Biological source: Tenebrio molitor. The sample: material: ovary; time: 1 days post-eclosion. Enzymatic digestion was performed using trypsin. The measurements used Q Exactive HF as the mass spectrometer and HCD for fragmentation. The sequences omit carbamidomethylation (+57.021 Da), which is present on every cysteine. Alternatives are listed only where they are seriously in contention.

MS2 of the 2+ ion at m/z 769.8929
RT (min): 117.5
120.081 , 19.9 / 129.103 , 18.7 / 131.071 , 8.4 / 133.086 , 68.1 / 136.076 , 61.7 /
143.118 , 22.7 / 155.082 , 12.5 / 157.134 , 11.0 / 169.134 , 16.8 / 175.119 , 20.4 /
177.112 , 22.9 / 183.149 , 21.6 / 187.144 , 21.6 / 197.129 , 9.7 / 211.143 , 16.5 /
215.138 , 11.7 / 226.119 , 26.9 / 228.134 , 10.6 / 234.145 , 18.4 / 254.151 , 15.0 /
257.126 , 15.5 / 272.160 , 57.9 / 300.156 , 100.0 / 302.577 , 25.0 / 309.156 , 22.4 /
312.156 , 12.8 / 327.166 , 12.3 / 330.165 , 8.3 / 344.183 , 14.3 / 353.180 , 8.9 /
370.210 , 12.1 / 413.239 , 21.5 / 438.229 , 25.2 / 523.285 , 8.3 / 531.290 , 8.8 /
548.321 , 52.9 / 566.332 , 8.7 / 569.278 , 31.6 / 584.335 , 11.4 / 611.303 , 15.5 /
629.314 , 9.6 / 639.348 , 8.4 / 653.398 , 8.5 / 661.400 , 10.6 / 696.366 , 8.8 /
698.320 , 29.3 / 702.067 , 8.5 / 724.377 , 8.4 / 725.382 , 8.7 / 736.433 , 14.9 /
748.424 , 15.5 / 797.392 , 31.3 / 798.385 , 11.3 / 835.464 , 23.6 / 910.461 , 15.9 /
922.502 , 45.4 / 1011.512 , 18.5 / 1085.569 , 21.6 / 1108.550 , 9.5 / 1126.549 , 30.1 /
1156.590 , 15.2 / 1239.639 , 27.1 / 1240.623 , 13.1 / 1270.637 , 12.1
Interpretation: [Acetyl]-SGIIDTLVEMGFSK
Confidence: secure
Calculated mass: 1537.7698 Da
Intensity explained: 39%
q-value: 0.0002
Protein's organism: Tenebrio molitor
Measured neutral mass: 1537.771 Da
Order not fixed by the main ion series: S1-I3, G11-F12, S13-K14
Fragment annotation:
234.15  y_2 +SK
438.23  y_4 +GF
569.28  y_5 +M
698.32  y_6 +E
797.39  y_7 +V
910.46  y_8 +L
1011.51  y_9 +T
1126.55  y_10 +D
1239.64  y_11 +I
300.16  b_3 +[Acetyl]-SGI
413.24  b_4 +I
629.31  b_6 +DT
129.10  y_1-H2O
1108.55  y_10-H2O
696.37  y_13-H2O 2+
611.30  b_6-H2O
724.38  b_7-H2O
272.16  a_3
312.16  IDT-H2O internal
330.17  IDT internal
120.08  immonium F